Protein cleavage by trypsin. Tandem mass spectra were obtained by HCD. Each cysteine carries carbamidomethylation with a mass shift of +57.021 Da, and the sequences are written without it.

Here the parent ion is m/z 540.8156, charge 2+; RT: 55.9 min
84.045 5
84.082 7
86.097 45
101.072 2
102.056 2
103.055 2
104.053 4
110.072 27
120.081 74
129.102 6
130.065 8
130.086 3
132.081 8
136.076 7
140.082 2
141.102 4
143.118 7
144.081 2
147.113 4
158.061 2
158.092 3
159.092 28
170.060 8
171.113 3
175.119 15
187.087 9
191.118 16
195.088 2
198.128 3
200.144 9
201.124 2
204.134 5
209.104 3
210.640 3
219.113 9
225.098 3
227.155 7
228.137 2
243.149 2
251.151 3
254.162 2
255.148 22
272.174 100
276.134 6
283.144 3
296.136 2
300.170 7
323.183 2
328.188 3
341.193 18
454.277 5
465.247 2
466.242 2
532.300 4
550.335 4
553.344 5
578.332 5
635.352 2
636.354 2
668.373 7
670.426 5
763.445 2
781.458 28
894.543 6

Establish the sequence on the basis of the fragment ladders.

Precursor record: m/z 540.8156 | charge 2+ | neutral mass 1079.617 Da.

Start at 19.018 (water plus a proton) and follow the y series from the C-terminus:
y1 147.113: +128.095 = K
y2 204.134: +57.021 = G
y3 341.193: +137.059 = H
y4 454.277: +113.084 = L/I
y5 553.344: +99.067 = V
y6 668.373: +115.029 = D
y7 781.458: +113.085 = L/I
y8 894.543: +113.085 = L/I
Interval from the last y ion to the full peptide (MH+): 186.08 = W

Matched peptide: WILDVLHGK. Calculated mass: 1079.613 Da. The ladders do not distinguish L from I.

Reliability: very strong
Fragment matches:
ion	m/z
imm. K-NH3	84.082
imm. L/I	86.097
imm. H	110.072
y1-H2O	129.102
y1-NH3	130.086
y1	147.113
imm. W	159.092
int(HG)	195.088
y2	204.134
int(LH)	251.151
a2	272.174
b2	300.170
y3-H2O	323.183
int(LDV)	328.188
y3	341.193
y4	454.277
int(DVLH)	465.247
parent-NH3 2+	532.300
y5	553.344
y6	668.373
y7-H2O	763.445
y7	781.458
y8	894.543